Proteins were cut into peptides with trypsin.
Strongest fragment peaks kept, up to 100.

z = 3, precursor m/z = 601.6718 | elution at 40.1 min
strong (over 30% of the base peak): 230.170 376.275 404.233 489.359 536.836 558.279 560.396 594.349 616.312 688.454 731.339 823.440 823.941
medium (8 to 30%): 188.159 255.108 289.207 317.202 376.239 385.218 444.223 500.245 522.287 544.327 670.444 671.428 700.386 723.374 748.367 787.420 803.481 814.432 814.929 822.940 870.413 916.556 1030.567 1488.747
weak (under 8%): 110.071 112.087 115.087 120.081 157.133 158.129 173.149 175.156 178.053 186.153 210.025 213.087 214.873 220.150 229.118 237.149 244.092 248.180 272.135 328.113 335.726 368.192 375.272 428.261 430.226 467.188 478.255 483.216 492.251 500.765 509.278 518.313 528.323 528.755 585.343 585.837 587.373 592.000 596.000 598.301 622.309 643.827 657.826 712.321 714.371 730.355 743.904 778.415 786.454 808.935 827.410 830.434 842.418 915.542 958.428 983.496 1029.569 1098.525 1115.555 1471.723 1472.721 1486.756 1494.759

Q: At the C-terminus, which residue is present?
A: K = lysine.

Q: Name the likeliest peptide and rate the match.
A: (tmt)-SSPDDRLDQALK(tmt) 99%

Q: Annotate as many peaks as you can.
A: 112.087 Imm-R-NH3; 213.087 internal PD; 229.118 internal LD; 230.170 tag ion; 244.092 internal DQ; 272.135 internal DR; 289.207 a1; 317.202 b1; 328.113 internal PDD; 376.239 a2; 376.275 y1; 385.218 internal DRL; 404.233 b2; 444.223 b6²⁺; 489.359 y2; 492.251 b7-NH3²⁺; 500.245 internal DDRL; 500.765 b7²⁺; 528.323 y7-NH3²⁺; 536.836 y7²⁺; 558.279 b8²⁺; 560.396 y3; 585.343 y8-H2O²⁺; 585.837 y8-NH3²⁺; 594.349 y8²⁺; 596.000 precursor-NH3³⁺; 598.301 b4-H2O; 616.312 b4; 622.309 b9²⁺; 657.826 b10²⁺; 670.444 y4-H2O; 671.428 y4-NH3; 688.454 y4; 700.386 y10²⁺; 712.321 internal PDDRLD; 714.371 b11²⁺; 731.339 b5; 743.904 y11²⁺; 786.454 y5-NH3; 803.481 y5; 870.413 b6-NH3; 916.556 y6; 983.496 b7-NH3; 1098.525 b8-NH3; 1115.555 b8

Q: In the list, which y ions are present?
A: y1, y2, y3, y4, y5, y6, y7, y8, y10 and y11.

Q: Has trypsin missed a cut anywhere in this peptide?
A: Cleavage did not occur after R6; the total is 1.

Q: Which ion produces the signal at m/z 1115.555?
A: That peak, m/z 1115.555, is b8: the first 8 residues (SSPDDRLD), charge 1+.

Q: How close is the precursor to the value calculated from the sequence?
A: theoretical_mz=601.6719; error=-0.2 ppm.